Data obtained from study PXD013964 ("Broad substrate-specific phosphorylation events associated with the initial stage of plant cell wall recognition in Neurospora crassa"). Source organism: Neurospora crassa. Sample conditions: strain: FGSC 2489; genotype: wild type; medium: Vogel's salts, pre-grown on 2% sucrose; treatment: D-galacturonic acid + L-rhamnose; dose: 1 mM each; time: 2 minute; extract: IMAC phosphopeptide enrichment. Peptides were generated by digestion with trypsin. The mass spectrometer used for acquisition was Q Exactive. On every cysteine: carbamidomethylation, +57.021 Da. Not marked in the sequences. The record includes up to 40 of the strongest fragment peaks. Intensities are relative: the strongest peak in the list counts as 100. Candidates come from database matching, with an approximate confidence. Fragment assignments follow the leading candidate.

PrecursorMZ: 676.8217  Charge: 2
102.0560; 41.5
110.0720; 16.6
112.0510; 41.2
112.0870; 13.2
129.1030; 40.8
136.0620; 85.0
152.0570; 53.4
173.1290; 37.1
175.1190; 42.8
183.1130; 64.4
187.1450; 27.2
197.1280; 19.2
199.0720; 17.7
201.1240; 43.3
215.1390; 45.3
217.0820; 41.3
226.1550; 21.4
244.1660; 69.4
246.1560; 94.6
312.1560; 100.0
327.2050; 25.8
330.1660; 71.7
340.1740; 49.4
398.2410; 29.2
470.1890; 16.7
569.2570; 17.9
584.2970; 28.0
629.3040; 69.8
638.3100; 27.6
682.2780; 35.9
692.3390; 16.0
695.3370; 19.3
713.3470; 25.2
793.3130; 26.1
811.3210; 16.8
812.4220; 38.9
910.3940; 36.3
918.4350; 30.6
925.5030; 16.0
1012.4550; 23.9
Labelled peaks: 244.1660 -> y2 +PK, 682.2780 -> y6, 811.3210 -> y7 +E, 910.3940 -> y8 +V, 201.1240 -> b2 +IS, 330.1660 -> b3 +E, 129.1030 -> y1-18, 226.1550 -> y2-18, 327.2050 -> y3-98, 398.2410 -> y4-98, 584.2970 -> y6-98, 713.3470 -> y7-98, 793.3130 -> y7-18, 812.4220 -> y8-98, 925.5030 -> y9-98, 183.1130 -> b2-18, 312.1560 -> b3-18, 173.1290 -> a2, 199.0720 -> internal-SE-18, 217.0820 -> internal-SE, 102.0560 -> E immonium
Potential peptides:
#1 ISEIVEGEAT[Phospho]PK (99%)
Modifications: phosphorylation on T10; Formula: C55H94N13O24P; Monoisotopic mass: 1351.6272 Da; Precursor mass error: +1.2 ppm; Explained intensity: 54%; Bonds covered: 6 of 11; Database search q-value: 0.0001; From protein: Pinin/SDK/MemA protein domain-containing protein (NCU00349, Q7RZL6); Protein positions: 45-56; Organism: Neurospora crassa; Order taken from the database: I1-S2, G7-T10, P11-K12